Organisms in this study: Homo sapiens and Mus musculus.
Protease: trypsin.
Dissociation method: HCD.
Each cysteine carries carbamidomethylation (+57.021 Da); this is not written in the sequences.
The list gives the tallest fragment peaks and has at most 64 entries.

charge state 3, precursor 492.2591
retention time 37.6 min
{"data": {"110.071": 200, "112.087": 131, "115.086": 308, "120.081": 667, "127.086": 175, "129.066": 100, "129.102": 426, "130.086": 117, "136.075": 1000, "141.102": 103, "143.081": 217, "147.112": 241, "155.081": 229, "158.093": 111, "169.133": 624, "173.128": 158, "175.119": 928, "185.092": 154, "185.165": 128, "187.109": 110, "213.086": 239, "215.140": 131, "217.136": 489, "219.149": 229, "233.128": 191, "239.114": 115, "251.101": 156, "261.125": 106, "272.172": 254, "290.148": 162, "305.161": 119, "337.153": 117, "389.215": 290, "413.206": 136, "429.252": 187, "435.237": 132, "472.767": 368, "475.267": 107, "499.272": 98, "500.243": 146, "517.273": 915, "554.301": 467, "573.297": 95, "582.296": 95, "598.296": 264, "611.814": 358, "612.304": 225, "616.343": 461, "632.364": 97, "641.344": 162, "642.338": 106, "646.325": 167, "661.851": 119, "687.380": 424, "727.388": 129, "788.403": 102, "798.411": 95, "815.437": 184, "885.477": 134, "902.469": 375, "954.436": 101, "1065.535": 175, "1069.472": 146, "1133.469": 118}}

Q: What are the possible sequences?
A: AAIGPYSQAVQVDR 0.99

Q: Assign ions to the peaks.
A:
* 136.075 = immonium Y
* 175.119 = y1
* 517.273 = y4
* 616.343 = y5
* 687.380 = y6
* 902.469 = y8
* 115.086 = a2
* 389.215 = y3
* 143.081 = b2
* 815.437 = y7
* 1065.535 = y9
* 646.325 = int(PYSQAV)
* 290.148 = y2
* 500.243 = y4-NH3
* 112.087 = immonium R-NH3
* 158.093 = y1-NH3
* 788.403 = b8
* 573.297 = b6
* 798.411 = y7-NH3

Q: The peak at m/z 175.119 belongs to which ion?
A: The ion y1 gives the peak at m/z 175.119; it corresponds to the last residue (R), charge 1+.